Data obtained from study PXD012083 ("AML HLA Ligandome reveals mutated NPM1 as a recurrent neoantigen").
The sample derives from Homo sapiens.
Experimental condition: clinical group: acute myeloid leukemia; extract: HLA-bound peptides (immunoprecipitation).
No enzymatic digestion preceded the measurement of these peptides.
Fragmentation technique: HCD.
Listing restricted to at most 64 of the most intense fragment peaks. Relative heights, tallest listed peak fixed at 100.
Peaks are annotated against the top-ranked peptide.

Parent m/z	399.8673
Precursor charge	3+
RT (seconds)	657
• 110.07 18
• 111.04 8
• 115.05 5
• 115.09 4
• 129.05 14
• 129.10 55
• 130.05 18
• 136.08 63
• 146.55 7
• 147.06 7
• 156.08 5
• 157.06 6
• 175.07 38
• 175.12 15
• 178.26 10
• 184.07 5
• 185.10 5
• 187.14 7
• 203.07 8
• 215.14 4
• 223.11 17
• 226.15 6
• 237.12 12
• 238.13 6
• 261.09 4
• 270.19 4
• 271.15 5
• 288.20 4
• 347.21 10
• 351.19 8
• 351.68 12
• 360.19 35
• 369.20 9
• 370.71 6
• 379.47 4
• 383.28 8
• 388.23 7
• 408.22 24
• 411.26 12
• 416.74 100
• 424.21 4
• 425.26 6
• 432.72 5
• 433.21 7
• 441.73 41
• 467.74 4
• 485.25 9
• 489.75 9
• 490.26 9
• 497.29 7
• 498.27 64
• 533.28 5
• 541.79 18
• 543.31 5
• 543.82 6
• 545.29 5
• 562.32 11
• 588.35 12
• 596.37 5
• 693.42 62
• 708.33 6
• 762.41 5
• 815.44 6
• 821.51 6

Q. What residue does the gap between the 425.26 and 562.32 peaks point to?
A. The peaks are 137.06 apart, matching histidine (H) with residue mass 137.06.

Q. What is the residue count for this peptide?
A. It has 10 residues.

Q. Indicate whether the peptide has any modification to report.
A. Negative.

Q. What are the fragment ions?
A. y7++ at 416.74 | y8++ at 498.27 | imm. Y at 136.08 | a2+ at 175.07 | y7-NH3++ at 408.22 | y9++ at 541.79 | imm. H at 110.07 | y4+ at 562.32 | y8-NH3++ isotope at 490.26 | y8-NH3++ at 489.75 | b2+ at 203.07 | int. GRH at 351.19 | y6++ at 388.23 | y3+ at 425.26 | y7-NH3+ at 815.44 | int. GGR at 271.15 | int. GG at 115.05 | y9-NH3++ at 533.28 | y2+ at 288.20 | y2-H2O+ at 270.19

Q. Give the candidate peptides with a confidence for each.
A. DSYGGRHHRL
Certainty: confident

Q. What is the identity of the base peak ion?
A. The peak at m/z 416.74 is y7++: the last 7 residues (GGRHHRL), charge 2+.

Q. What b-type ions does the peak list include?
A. b2.

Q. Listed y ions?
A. y2, y3, y4, y6, y7, y8 and y9.

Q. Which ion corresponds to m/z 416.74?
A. The peak at m/z 416.74 is assigned to y7++, which represents the last 7 residues (GGRHHRL), charge 2+.